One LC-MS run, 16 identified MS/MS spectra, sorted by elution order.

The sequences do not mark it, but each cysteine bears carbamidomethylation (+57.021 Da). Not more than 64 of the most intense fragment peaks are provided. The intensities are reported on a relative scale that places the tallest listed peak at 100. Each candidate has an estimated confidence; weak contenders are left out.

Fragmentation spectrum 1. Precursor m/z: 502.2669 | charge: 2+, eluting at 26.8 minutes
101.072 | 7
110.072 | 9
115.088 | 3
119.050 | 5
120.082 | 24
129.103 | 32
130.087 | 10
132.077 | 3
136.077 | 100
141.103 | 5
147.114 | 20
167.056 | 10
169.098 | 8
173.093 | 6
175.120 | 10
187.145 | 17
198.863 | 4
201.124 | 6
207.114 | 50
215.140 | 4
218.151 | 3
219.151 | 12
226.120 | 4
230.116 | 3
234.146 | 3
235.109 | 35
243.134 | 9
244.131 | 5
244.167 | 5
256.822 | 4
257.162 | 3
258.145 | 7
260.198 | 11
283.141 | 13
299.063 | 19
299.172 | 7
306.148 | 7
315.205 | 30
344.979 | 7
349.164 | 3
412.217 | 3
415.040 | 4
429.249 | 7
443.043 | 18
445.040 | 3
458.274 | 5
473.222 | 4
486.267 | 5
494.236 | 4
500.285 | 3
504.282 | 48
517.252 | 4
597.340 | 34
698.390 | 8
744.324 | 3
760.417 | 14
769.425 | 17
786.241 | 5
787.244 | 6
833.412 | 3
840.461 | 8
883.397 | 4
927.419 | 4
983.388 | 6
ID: YAATPANPAK
How sure: very high
Precursor mass error: +5.8 ppm
Bonds covered: 9 of 9
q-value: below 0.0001
Peak annotations: y1-18 (129.103), y1-17 (130.087), imm(Y) (136.077), int(PA-28) (141.103), y1 (147.114), int(PA) (169.098), int(AT) (173.093), y2-17 (201.124), a2 (207.114), y2 (218.151), int(AAT-18) (226.120), b2 (235.109), int(AAT) (244.131), int(PAN) (283.141), y6^2+ (299.172), b3 (306.148), y3 (315.205), y4-17 (412.217), y4 (429.249), y5 (500.285), y6 (597.340), y7 (698.390), y8 (769.425), y9 (840.461)

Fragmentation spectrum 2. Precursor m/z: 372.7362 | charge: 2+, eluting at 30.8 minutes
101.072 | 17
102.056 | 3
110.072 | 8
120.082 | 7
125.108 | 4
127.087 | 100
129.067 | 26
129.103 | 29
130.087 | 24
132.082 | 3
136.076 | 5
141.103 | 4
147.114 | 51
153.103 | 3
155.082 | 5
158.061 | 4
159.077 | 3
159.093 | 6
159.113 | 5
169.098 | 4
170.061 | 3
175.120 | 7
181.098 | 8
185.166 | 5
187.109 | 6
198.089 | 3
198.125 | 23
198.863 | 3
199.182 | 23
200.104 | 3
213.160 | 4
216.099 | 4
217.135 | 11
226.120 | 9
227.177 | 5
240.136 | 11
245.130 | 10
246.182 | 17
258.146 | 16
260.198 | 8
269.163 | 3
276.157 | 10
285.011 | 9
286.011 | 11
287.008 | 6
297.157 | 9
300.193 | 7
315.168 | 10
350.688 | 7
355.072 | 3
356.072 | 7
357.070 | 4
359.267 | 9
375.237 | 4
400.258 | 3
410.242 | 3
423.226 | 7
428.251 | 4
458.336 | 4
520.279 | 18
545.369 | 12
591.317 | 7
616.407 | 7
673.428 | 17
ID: AGASVIVK
How sure: very high
Precursor mass error: +5.0 ppm
Bonds covered: 7 of 7
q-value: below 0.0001
Peak annotations: a2 (101.072), b2 (129.067), y1-18 (129.103), y1-17 (130.087), y1 (147.114), int(GAS-18) (198.089), b3 (200.104), int(GAS) (216.099), int(ASV-18) (240.136), y2 (246.182), int(ASV) (258.146), y6-17^2+ (300.193), int(GASV) (315.168), y3 (359.267), y4 (458.336), y5 (545.369), y6 (616.407), y7 (673.428)

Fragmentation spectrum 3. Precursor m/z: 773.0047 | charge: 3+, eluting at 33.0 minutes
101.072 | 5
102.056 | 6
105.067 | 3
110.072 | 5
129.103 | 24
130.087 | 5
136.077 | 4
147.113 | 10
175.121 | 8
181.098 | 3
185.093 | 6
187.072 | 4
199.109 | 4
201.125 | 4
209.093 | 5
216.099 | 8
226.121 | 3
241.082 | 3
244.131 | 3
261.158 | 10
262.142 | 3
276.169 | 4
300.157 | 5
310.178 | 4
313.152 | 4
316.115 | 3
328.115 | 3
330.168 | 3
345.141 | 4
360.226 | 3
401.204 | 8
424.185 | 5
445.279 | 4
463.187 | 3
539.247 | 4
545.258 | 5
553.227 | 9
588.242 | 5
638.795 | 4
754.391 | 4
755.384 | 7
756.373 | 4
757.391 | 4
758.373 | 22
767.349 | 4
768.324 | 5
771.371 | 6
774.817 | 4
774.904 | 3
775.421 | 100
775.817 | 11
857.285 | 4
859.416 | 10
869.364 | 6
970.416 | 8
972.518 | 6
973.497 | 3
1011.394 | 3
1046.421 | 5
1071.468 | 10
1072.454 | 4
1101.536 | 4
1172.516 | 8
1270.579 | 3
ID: EGEEKEETNVTTTTNDNYDK
How sure: very high
Precursor mass error: +2.0 ppm
Bonds covered: 11 of 19
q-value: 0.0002
Peak annotations: a1 (102.056), y1-18 (129.103), y1-17 (130.087), imm(Y) (136.077), y1 (147.113), b2 (187.072), y2-18 (244.131), y2 (262.142), b3 (316.115), y4 (539.247), y6 (768.324), y7 (869.364), y8 (970.416), b9 (1046.421), y9 (1071.468), y10 (1172.516)

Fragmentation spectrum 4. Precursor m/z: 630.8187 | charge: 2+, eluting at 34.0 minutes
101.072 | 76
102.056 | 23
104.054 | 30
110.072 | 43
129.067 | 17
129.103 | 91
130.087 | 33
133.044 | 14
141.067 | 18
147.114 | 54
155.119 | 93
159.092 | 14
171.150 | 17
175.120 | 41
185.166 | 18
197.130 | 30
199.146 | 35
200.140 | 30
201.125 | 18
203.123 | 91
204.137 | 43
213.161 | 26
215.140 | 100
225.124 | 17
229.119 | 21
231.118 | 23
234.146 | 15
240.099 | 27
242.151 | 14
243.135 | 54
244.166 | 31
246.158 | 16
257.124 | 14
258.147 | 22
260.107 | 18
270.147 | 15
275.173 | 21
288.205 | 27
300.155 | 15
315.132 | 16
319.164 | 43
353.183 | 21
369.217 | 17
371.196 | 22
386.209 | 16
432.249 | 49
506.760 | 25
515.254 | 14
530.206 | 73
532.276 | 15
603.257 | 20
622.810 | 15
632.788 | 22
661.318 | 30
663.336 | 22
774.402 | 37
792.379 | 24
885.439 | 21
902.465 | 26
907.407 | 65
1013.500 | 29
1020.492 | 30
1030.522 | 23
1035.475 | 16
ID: VMQQLEQEQK
How sure: very high
Precursor mass error: +3.9 ppm
Bonds covered: 7 of 9
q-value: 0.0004
Peak annotations: imm(Q) (101.072), imm(E) (102.056), imm(M) (104.054), y1-18 (129.103), y1-17 (130.087), y1 (147.114), a2 (203.123), b2 (231.118), y2-17 (258.147), y2 (275.173), int(QLE-18) (353.183), int(QLE) (371.196), y3-18 (386.209), y8-18^2+ (506.760), y4-17 (515.254), y4 (532.276), y5 (661.318), y6 (774.402), y7-17 (885.439), y7 (902.465), y8-17 (1013.500), y8 (1030.522)

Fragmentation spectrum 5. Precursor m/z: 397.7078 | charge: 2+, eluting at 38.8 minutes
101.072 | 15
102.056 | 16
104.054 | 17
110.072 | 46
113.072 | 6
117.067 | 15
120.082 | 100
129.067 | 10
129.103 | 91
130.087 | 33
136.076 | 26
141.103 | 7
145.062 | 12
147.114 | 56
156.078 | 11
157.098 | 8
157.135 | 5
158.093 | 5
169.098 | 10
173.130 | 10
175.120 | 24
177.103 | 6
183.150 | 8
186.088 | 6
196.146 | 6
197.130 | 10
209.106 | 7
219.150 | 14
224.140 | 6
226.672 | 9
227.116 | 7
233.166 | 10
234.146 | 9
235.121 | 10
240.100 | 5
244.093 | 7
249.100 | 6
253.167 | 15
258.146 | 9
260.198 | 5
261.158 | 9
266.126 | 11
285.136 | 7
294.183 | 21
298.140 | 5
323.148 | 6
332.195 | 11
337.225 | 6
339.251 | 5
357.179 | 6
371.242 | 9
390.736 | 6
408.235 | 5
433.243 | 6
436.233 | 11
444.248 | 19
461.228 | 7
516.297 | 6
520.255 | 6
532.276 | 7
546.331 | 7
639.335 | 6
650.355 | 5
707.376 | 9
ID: SGNELFK
How sure: high
Precursor mass error: +5.1 ppm
Bonds covered: 4 of 6
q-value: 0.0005
Peak annotations: imm(E) (102.056), a2 (117.067), imm(F) (120.082), y1-18 (129.103), y1-17 (130.087), b2 (145.062), y1 (147.114), y2 (294.183), int(NEL) (357.179), y5 (650.355), y6 (707.376)

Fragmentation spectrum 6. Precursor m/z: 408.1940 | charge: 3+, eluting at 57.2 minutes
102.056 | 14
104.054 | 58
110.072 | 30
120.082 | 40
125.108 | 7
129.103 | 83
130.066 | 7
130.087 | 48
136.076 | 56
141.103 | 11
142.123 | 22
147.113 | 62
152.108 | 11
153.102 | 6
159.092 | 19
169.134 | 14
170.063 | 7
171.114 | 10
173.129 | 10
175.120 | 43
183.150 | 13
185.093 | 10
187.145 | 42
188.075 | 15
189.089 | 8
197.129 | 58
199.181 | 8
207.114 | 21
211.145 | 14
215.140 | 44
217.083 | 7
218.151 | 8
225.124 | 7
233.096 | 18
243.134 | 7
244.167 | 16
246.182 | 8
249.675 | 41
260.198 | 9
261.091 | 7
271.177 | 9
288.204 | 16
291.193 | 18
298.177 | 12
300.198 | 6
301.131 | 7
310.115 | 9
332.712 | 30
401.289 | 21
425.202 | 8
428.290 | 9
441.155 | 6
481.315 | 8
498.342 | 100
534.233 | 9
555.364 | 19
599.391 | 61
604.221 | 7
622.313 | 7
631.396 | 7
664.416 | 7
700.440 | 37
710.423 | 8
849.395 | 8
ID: MELGDHMYVK
How sure: high
Precursor mass error: +6.5 ppm
Bonds covered: 4 of 9
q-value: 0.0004
Peak annotations: imm(E) (102.056), imm(M) (104.054), imm(H) (110.072), y1-18 (129.103), y1-17 (130.087), imm(Y) (136.076), y1 (147.113), a2 (233.096), y2 (246.182), b2 (261.091), int(GDH) (310.115), y7^2+ (425.202), int(GDHM) (441.155), y7 (849.395)
Likely also present: LTTPLIR (2+, m/z 407.27): y1 (175.120), b2 (215.140), y2 (288.204), y3 (401.289), y4 (498.342), y5 (599.391), y6 (700.440)

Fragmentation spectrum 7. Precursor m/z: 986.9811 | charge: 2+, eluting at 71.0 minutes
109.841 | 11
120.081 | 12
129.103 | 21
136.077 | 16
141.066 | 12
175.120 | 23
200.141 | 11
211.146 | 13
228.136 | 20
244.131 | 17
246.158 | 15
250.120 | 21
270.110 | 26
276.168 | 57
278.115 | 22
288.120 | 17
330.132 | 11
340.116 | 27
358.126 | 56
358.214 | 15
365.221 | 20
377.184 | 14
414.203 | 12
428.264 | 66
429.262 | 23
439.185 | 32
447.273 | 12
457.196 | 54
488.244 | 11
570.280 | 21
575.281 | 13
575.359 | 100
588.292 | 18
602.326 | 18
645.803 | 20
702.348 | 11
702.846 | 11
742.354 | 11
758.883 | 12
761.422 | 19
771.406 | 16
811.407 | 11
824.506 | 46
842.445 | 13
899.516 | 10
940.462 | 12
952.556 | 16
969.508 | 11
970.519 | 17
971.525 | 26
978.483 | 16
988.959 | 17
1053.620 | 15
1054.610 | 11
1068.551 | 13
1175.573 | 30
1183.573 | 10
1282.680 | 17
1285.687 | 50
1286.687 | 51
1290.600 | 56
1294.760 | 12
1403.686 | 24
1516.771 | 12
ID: NYVNWLDKEHVSPDTR
How sure: very high
Precursor mass error: +1.9 ppm
Bonds covered: 10 of 15
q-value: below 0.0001
Peak annotations: imm(Y) (136.077), y1 (175.120), a2 (250.120), y2 (276.168), b2 (278.115), b3 (377.184), y4 (488.244), y5 (575.281), y7 (811.407), y8 (940.462), precursor-17^2+ (978.483), y9 (1068.551), y10 (1183.573)

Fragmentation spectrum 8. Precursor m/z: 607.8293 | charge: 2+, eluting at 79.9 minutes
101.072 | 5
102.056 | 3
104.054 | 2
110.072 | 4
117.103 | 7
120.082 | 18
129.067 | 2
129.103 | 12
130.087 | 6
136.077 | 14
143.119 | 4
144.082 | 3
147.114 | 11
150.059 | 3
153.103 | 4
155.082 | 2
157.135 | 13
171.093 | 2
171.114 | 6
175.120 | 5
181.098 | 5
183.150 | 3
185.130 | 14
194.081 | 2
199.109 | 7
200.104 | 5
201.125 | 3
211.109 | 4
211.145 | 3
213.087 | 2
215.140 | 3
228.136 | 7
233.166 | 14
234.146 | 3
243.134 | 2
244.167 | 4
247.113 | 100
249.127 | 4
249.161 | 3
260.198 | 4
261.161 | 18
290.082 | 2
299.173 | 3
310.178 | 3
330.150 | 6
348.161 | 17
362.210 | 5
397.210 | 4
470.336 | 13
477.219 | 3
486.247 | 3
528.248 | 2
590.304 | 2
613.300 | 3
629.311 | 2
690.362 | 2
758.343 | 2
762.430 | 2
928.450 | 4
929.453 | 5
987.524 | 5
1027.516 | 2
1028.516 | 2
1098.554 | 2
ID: VQCELDPLLK
How sure: high
Precursor mass error: +5.3 ppm
Bonds covered: 4 of 9
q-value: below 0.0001
Peak annotations: imm(Q) (101.072), imm(E) (102.056), y1-18 (129.103), y1-17 (130.087), y1 (147.114), b2-17 (211.109), b2 (228.136), y2 (260.198), y4 (470.336), y8 (987.524), y9-17 (1098.554)
Likely also present: LAVGLETMYSK (2+, m/z 606.32): b2 (185.130), y2 (234.146), y3 (397.210), y4 (528.248), y6 (758.343), y8 (928.450), y9 (1027.516)

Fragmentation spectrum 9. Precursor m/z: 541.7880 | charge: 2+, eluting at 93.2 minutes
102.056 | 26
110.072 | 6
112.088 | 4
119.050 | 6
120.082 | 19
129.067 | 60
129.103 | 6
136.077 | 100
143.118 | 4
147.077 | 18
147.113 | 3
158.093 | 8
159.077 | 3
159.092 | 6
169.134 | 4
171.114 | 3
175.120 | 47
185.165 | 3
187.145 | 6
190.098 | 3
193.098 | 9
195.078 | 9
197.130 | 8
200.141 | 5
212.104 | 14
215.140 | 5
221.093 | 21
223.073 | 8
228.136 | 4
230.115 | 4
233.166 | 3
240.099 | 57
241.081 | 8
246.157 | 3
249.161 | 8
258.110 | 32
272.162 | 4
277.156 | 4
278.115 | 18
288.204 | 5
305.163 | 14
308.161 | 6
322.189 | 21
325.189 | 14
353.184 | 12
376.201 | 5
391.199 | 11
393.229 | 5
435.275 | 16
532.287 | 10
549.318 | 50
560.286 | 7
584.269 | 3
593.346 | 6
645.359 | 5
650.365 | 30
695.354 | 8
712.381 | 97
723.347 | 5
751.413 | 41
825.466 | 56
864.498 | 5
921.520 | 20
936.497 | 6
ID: EQIYNIFR
How sure: very high
Precursor mass error: +5.4 ppm
Bonds covered: 6 of 7
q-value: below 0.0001
Peak annotations: a1 (102.056), imm(R-17) (112.088), imm(F) (120.082), imm(Y) (136.077), y1-17 (158.093), y1 (175.120), int(NI-28) (200.141), int(NI) (228.136), a2 (230.115), b2-18 (240.099), b2-17 (241.081), int(IY-28) (249.161), b2 (258.110), int(IY) (277.156), int(YN) (278.115), y2-17 (305.163), y2 (322.189), b3-18 (353.184), int(IYN) (391.199), y3 (435.275), y4-17 (532.287), y4 (549.318), y5-17 (695.354), y5 (712.381), y6 (825.466), y7-17 (936.497)

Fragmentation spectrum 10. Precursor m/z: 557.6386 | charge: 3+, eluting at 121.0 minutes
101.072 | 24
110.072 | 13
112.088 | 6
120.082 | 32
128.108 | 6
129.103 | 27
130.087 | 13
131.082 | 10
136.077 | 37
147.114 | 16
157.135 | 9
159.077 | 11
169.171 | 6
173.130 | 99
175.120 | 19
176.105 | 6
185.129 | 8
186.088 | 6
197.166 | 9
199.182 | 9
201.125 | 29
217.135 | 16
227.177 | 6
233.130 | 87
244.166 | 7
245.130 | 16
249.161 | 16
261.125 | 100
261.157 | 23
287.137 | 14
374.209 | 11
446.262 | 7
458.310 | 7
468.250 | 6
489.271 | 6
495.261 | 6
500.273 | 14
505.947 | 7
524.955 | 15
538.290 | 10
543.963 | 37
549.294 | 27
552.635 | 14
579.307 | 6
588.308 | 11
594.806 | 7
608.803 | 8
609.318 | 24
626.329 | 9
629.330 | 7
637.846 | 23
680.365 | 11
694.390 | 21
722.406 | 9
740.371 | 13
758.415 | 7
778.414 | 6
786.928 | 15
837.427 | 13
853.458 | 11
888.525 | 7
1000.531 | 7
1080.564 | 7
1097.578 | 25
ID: SLPYIPFINHLDNK
How sure: very high
Precursor mass error: +6.7 ppm
Bonds covered: 9 of 13
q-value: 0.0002
Peak annotations: imm(H) (110.072), imm(F) (120.082), y1-18 (129.103), y1-17 (130.087), y2^2+ (131.082), imm(Y) (136.077), y1 (147.114), a2 (173.130), b2 (201.125), y2 (261.157), int(LPY) (374.209), y4 (489.271), y9^2+ (549.294), int(PFINH) (609.318), y5 (626.329), int(PFINHL) (722.406), y6 (740.371), y7 (853.458), y8 (1000.531), y9 (1097.578)

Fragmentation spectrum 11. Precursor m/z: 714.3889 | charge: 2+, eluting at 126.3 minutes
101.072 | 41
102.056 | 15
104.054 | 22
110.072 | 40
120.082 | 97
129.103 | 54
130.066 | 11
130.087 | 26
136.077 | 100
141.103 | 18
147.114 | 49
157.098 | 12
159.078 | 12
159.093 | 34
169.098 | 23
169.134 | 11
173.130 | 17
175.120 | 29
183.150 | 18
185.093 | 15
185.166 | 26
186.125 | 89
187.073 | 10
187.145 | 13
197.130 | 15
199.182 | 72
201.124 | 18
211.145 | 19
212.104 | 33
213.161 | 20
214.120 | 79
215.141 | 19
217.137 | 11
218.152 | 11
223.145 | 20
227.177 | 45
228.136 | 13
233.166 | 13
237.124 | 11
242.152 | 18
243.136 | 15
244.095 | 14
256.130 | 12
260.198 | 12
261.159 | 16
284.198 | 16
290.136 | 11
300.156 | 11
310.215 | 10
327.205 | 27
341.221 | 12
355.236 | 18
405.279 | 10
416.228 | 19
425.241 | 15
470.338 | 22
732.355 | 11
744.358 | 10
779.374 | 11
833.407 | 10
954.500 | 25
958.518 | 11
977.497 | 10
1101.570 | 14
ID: NVIFPIVDYYGK
How sure: high
Precursor mass error: +9.5 ppm
Bonds covered: 5 of 11
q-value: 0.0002
Peak annotations: imm(F) (120.082), y1-18 (129.103), y1-17 (130.087), imm(Y) (136.077), y1 (147.114), a2 (186.125), b2 (214.120), int(PIV) (310.215), b3 (327.205), int(PIVD) (425.241), y6 (744.358), y8 (954.500), y9 (1101.570)

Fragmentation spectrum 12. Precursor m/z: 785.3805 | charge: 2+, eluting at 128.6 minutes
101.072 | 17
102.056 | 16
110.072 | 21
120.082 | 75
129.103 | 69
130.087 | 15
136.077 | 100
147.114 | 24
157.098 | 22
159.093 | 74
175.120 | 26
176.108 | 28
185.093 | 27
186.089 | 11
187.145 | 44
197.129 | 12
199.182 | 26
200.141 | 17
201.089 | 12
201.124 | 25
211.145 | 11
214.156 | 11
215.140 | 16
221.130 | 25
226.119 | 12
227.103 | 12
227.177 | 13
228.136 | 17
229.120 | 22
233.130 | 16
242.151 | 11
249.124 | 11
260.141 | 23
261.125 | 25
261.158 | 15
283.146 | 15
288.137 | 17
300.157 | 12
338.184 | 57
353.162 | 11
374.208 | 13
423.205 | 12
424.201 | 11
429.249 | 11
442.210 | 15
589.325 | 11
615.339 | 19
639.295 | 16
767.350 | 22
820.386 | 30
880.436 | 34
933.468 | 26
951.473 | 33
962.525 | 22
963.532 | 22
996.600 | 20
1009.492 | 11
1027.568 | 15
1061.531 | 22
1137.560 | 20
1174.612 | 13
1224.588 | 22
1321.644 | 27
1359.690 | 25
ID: FTPSWALQWDYR
How sure: very high
Precursor mass error: +3.3 ppm
Bonds covered: 9 of 11
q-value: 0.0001
Peak annotations: imm(Q) (101.072), imm(F) (120.082), imm(Y) (136.077), imm(W) (159.093), y1 (175.120), a2 (221.130), b2 (249.124), y2 (338.184), int(PSWA) (442.210), y4 (639.295), y5 (767.350), y6 (880.436), y7-18 (933.468), y7 (951.473), y8 (1137.560), y9 (1224.588), y10 (1321.644)

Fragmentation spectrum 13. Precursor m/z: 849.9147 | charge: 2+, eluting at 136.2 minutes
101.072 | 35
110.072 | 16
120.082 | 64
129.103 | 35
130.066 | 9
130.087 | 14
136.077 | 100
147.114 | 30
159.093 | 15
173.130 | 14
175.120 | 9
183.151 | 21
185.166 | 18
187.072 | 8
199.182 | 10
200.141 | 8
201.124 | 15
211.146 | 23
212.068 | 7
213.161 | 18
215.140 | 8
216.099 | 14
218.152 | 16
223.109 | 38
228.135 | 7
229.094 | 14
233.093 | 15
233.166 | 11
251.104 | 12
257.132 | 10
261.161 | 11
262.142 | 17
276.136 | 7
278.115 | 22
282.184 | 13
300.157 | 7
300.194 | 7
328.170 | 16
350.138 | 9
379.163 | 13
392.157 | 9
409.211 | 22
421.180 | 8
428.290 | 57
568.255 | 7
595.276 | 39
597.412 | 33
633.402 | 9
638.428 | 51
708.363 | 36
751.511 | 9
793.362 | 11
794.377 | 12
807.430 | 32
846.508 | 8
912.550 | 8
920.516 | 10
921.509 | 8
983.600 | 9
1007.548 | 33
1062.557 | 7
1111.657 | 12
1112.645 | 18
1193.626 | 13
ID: YNNNWSIVLGEFDK
How sure: very high
Precursor mass error: +5.8 ppm
Bonds covered: 11 of 13
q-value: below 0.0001
Peak annotations: imm(F) (120.082), y1-18 (129.103), y1-17 (130.087), imm(Y) (136.077), y1 (147.114), imm(W) (159.093), y2 (262.142), b2 (278.115), int(SIV-18) (282.184), int(LGE) (300.157), int(SIV) (300.194), b3 (392.157), y3 (409.211), y5 (595.276), y6 (708.363), y7 (807.430), y8 (920.516), y9 (1007.548), y10 (1193.626)

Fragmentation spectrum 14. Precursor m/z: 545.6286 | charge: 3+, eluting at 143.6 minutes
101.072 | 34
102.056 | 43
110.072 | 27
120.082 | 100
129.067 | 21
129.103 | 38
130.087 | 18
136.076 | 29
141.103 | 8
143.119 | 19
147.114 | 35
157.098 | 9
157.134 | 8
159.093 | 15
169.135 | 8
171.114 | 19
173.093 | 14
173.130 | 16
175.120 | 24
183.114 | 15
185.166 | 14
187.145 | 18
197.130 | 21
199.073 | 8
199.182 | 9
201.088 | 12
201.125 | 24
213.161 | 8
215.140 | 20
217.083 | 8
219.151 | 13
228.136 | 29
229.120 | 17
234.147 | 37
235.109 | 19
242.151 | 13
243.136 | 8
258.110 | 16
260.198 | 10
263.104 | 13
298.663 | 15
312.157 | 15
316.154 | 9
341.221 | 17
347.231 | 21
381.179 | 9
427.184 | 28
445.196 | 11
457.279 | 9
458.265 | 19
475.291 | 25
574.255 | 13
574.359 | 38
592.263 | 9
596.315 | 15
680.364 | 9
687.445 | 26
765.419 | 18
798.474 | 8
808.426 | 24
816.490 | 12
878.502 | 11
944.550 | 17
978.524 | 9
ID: ESLDFVGAELVQLSK
How sure: very high
Precursor mass error: +4.7 ppm
Bonds covered: 11 of 14
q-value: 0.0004
Peak annotations: imm(Q) (101.072), a1 (102.056), imm(F) (120.082), int(GA) (129.067), y1-18 (129.103), y1-17 (130.087), y1 (147.114), int(VG) (157.098), int(AE-28) (173.093), int(SL-28) (173.130), int(SL-18) (183.114), int(LV-28) (185.166), b2-18 (199.073), int(AE) (201.088), int(SL) (201.125), int(LV) (213.161), int(EL-28) (215.140), b2 (217.083), int(VQ) (228.136), int(LD) (229.120), y2 (234.147), int(DF-28) (235.109), int(QL) (242.151), int(EL) (243.136), int(GAE) (258.110), int(DF) (263.104), b3-18 (312.157), int(SLD) (316.154), int(LVQ) (341.221), y3 (347.231), b4-18 (427.184), b4 (445.196), y4-18 (457.279), y4-17 (458.265), y4 (475.291), b5-18 (574.255), y5 (574.359), b5 (592.263), y6 (687.445), y7-18 (798.474), y7 (816.490), y9 (944.550)

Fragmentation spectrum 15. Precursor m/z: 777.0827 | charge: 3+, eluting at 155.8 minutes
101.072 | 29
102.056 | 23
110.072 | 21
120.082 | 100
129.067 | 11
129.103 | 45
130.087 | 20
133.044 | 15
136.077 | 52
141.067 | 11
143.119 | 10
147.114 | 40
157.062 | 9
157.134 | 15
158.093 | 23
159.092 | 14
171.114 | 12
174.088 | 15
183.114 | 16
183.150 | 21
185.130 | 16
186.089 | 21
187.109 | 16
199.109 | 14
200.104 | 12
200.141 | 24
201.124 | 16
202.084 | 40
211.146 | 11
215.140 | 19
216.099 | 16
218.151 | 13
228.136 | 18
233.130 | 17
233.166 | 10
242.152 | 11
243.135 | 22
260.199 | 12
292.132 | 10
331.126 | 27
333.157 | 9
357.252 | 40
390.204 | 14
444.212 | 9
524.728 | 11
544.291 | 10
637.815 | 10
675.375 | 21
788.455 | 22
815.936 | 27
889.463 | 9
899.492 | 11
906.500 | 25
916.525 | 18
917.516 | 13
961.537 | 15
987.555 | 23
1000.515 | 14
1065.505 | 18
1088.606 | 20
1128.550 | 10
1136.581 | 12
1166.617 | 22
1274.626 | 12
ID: NSELADKIEQLTAQLNTELAK
How sure: very high
Precursor mass error: +3.9 ppm
Bonds covered: 12 of 20
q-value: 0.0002
Peak annotations: imm(Q) (101.072), imm(E) (102.056), y1-18 (129.103), y1-17 (130.087), y1 (147.114), a2 (174.088), y2-18 (200.141), y2-17 (201.124), b2 (202.084), y2 (218.151), b3 (331.126), b4 (444.212), y6 (675.375), y7 (788.455), y8-17 (899.492), y8 (916.525), y9 (987.555), b9 (1000.515), y10 (1088.606), b10 (1128.550)

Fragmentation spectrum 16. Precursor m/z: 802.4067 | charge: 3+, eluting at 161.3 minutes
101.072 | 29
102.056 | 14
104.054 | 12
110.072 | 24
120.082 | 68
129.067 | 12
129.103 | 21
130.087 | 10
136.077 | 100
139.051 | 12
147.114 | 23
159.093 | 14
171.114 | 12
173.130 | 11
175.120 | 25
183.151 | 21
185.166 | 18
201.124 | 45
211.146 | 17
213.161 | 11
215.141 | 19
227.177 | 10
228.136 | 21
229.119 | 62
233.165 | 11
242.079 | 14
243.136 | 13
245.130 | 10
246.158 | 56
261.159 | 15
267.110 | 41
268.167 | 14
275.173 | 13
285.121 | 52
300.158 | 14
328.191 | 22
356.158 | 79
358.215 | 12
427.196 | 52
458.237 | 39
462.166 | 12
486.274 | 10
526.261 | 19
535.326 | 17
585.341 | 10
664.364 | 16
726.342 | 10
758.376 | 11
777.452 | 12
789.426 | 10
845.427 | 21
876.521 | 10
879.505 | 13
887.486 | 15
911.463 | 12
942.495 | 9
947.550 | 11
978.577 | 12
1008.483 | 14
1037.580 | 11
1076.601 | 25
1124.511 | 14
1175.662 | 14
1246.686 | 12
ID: DLVQPLFGAVLEDYSSNVPDAR
How sure: high
Precursor mass error: +3.0 ppm
Bonds covered: 8 of 21
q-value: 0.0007
Peak annotations: imm(Q) (101.072), imm(E) (102.056), imm(F) (120.082), imm(Y) (136.077), y1 (175.120), a2 (201.124), int(GAV) (228.136), b2 (229.119), y2 (246.158), b3 (328.191), int(PLF) (358.215), y4 (458.237), int(QPLF) (486.274), int(PLFGAV) (585.341), y7 (758.376), y8 (845.427), y9 (1008.483)

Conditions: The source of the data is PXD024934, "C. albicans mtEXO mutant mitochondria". The sample is from Candida albicans. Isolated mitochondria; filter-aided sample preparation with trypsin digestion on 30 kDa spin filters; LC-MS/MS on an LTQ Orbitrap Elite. Conditions of this sample: material: isolated mitochondria; extract: FASP trypsin digest. The proteins had been digested by trypsin. The measurements used LTQ Orbitrap Elite as the mass spectrometer and HCD for fragmentation.